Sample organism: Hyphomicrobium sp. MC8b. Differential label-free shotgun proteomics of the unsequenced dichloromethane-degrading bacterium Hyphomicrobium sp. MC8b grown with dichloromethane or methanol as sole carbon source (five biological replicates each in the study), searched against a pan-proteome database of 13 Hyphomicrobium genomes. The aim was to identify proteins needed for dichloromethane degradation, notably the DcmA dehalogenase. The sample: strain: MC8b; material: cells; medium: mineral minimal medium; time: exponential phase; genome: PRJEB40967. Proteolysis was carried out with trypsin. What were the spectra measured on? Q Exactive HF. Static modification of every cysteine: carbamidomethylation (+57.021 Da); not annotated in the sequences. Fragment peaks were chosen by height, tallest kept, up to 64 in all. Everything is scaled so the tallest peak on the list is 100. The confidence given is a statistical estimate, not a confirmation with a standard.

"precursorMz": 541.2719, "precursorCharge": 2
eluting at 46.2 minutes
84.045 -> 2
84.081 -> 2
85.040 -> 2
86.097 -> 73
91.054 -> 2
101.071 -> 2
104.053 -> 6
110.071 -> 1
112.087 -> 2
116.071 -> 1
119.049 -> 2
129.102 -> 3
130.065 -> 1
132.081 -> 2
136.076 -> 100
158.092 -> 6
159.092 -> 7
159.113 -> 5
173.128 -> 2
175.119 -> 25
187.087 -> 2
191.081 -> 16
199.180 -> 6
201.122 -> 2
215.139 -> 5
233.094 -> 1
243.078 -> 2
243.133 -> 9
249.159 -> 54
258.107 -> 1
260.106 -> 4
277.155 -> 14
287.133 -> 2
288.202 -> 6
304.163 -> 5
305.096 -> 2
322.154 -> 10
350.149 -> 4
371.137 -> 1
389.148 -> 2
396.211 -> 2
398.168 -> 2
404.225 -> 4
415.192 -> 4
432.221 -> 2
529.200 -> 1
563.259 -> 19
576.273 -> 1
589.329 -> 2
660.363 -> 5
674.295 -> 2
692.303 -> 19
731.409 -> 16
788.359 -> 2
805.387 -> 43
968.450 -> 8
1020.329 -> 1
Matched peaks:
| m/z | ion |
|---|---|
| 84.045 | immonium E-H2O |
| 86.097 | immonium L/I |
| 101.071 | immonium Q |
| 104.053 | immonium M |
| 112.087 | immonium R-NH3 |
| 136.076 | immonium Y |
| 158.092 | y1-NH3 |
| 175.119 | y1 |
| 215.139 | LE-CO internal |
| 243.133 | LE internal |
| 249.159 | a2 |
| 258.107 | QE internal |
| 260.106 | MQ internal |
| 277.155 | b2 |
| 287.133 | y2-NH3 |
| 304.163 | y2 |
| 371.137 | EMQ-H2O internal |
| 389.148 | EMQ internal |
| 415.192 | y3-NH3 |
| 432.221 | y3 |
| 563.259 | y4 |
| 674.295 | y5-H2O |
| 692.303 | y5 |
| 788.359 | y6-NH3 |
| 805.387 | y6 |
| 968.450 | y7 |
ID: LYLEMQER
Confidence: almost certain
PTMs: none; Formula: C47H76N12O15S; Calculated monoisotopic mass: 1080.5274 Da; Share of listed intensity explained: 78%; Backbone bonds with an ion: 7 of 7; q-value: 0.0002